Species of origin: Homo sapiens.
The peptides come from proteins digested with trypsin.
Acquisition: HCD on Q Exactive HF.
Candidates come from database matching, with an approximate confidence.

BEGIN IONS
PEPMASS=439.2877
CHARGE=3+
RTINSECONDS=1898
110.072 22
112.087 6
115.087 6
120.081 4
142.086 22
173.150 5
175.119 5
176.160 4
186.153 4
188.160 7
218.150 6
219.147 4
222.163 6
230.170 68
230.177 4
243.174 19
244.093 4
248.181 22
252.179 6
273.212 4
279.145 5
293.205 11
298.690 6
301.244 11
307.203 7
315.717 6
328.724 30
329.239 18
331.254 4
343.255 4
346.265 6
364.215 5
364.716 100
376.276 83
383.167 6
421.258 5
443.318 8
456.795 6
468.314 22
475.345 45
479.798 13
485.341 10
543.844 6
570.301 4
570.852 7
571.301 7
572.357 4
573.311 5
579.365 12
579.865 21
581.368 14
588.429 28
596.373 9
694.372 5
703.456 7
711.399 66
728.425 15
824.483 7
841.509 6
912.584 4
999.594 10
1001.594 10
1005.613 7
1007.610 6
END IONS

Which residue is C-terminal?
Lysine, i.e. K.

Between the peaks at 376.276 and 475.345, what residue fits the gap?
Measured gap 99.069 versus residue mass 99.068: a match to valine (V).

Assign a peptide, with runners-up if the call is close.
(+229.16)-VRQDLVK(+229.16)
Probability: 99%
Lower-ranked matches: none close

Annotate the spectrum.
R-NH3 immonium: 112.087
intact tag: 230.170
b2++: 243.174
int QD: 244.093
b3-NH3++: 298.690
a1+: 301.244
b3++: 307.203
b1+: 329.239
b4++: 364.716
y1+: 376.276
b5++: 421.258
b2-NH3+: 468.314
y2+: 475.345
b2+: 485.341
y3+: 588.429
b3-NH3+: 596.373
y4+: 703.456
b4-NH3+: 711.399
b4+: 728.425
b5-NH3+: 824.483
b5+: 841.509

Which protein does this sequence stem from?
Pyruvate dehydrogenase protein X component, mitochondrial (PDHX, O00330), residues 315 to 321.